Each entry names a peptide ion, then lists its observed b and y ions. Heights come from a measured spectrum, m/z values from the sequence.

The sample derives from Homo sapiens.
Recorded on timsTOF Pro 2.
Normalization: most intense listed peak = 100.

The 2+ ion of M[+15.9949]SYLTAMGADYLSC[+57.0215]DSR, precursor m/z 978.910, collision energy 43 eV
235.075;62 <b2>
398.138;13 <b3>
511.222;100 <b4>
537.209;53 <y4>
612.270;59 <b5>
624.241;68 <y5>
683.307;87 <b6>
737.325;80 <y6>
814.347;34 <b7>
871.369;59 <b8>
900.388;56 <y7>
942.406;17 <b9>
1015.415;64 <y8>
1057.433;55 <b10>
1086.452;34 <y9>
1143.474;70 <y10>
1274.514;47 <y11>
1345.551;22 <y12>
1446.599;50 <y13>
1559.683;35 <y14>

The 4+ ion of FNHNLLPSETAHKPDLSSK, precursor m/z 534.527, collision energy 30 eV
234.145;16 <y2>
313.656;24 <b5 2+>
321.177;15 <y3>
370.198;15 <b6 2+>
399.178;20 <b3>
434.261;19 <y4>
456.251;22 <y8 2+>
491.769;13 <y9 2+>
513.220;32 <b4>
542.293;16 <y10 2+>
549.288;19 <y5>
577.285;13 <b10 2+>
606.815;29 <y11 2+>
626.305;100 <b5>
646.341;68 <y6>
650.331;19 <y12 2+>
681.333;20 <b12 2+>
698.857;75 <y13 2+>
739.389;38 <b6>
745.381;8 <b13 2+>
755.399;16 <y14 2+>
774.436;7 <y7>
911.495;15 <y8>
982.532;6 <y9>
1052.516;8 <b9>
1083.579;11 <y10>
1212.622;2 <y11>
1299.654;6 <y12>

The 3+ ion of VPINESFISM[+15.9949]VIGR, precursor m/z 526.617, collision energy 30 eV
345.224;46 <y3>
444.293;100 <y4>
553.298;36 <b5>
591.328;25 <y5>
640.330;25 <b6>
678.360;33 <y6>
787.398;53 <b7>
791.444;34 <y7>
900.483;26 <b8>

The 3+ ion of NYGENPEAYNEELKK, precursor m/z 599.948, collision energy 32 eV
335.135;48 <b3>
380.714;21 <y6 2+>
388.292;41 <y3>
462.245;71 <y7 2+>
464.178;48 <b4>
497.764;100 <y8 2+>
517.334;36 <y4>
578.221;96 <b5>
610.812;94 <y10 2+>
646.377;67 <y5>
667.833;84 <y11 2+>
732.354;61 <y12 2+>
760.420;57 <y6>
760.865;62 <y13 2+>
842.397;57 <y14 2+>
875.353;25 <b8>
923.483;63 <y7>
994.520;54 <y8>
1123.563;41 <y9>
1220.616;37 <y10>

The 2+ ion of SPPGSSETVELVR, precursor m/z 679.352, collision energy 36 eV
387.271;100 <y3>
426.198;74 <b5>
716.430;34 <y6>
845.473;38 <y7>
932.505;67 <y8>
1019.537;53 <y9>
1076.558;43 <y10>
1173.611;46 <y11>

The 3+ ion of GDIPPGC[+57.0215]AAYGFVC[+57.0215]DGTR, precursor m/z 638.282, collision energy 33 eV
286.140;46 <b3>
333.188;51 <y3>
448.215;45 <y4>
480.245;51 <b5>
573.256;28 <y10 2+>
608.246;52 <y5>
697.297;34 <b7>
707.314;100 <y6>
717.300;45 <y13 2+>
768.334;19 <b8>
814.353;61 <y15 2+>
839.372;27 <b9>
854.383;30 <y7>
911.404;41 <y8>
1074.467;10 <y9>
1206.525;28 <b12>

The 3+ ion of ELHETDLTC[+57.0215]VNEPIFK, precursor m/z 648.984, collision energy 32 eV
294.181;43 <y2>
380.193;49 <b3>
470.225;47 <b8 2+>
503.755;41 <y8 2+>
504.318;66 <y4>
509.235;31 <b4>
554.279;30 <y9 2+>
599.774;28 <b10 2+>
633.361;40 <y5>
725.310;63 <b6>
747.404;100 <y6>
838.394;42 <b7>
846.472;34 <y7>
939.442;49 <b8>
1006.503;15 <y8>
1198.541;23 <b10>
1312.584;38 <b11>
1441.626;34 <b12>

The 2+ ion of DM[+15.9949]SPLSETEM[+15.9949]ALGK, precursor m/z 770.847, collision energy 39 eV
204.134;58 <y2>
263.070;96 <b2>
350.102;76 <b3>
388.255;44 <y4>
447.154;18 <b4>
560.238;52 <b5>
664.333;27 <y6>
765.381;100 <y7>
776.313;32 <b7>
894.424;59 <y8>
981.456;41 <y9>
1094.540;21 <y10>
1191.593;19 <y11>
1278.625;15 <y12>
1337.560;11 <b12>

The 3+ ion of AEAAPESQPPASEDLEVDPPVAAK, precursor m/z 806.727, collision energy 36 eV
218.150;43 <y2>
272.124;24 <b3>
289.187;25 <y3>
291.684;40 <y6 2+>
343.161;39 <b4>
398.732;19 <y8 2+>
485.308;18 <y5>
569.257;35 <b6>
582.361;100 <y6>
656.289;21 <b7>
697.388;69 <y7>
784.347;44 <b8>
796.456;10 <y8>
817.917;42 <y16 2+>
881.400;8 <b9>
881.947;23 <y17 2+>
925.499;13 <y9>
1038.510;17 <y20 2+>
1038.583;18 <y10>
1136.522;29 <b12>
1153.610;18 <y11>
1380.591;19 <b14>